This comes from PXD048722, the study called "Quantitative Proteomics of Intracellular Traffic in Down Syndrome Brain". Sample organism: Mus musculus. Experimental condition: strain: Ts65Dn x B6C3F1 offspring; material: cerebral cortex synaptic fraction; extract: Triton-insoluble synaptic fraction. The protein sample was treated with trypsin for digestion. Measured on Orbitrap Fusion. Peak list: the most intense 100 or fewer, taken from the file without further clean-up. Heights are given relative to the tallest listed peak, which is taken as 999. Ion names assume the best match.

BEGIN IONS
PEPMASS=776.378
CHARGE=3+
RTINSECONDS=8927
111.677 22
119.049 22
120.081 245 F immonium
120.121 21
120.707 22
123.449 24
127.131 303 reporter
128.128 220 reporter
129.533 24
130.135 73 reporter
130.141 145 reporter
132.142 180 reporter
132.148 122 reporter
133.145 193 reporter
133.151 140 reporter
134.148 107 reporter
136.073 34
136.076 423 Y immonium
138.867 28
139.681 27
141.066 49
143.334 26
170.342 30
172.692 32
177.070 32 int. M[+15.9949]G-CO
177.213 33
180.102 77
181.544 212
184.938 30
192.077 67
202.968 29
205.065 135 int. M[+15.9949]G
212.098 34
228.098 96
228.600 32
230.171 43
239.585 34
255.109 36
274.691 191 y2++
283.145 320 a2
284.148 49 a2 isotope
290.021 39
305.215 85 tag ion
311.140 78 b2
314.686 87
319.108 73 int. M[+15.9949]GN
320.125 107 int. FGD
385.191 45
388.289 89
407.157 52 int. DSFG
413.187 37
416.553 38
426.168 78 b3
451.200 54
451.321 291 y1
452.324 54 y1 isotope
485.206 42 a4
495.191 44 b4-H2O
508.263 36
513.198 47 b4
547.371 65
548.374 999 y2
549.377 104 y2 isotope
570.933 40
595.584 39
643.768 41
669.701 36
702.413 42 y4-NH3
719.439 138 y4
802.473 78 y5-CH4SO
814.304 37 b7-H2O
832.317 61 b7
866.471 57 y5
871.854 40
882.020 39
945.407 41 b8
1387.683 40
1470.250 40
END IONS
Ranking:
1) YFDSFGDLSSASAIM[+15.9949]GNPK[+304.2071] (confidence 0.99)
Mods: oxidation on M15 and a TMTpro tag on K19 | Elemental formula: C97[13C]7H156N22[15N]2O34S | Calculated monoisotopic mass: 2326.1112 Da | Explained intensity: 74% | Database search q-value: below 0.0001 | Neutral mass: 2326.112 Da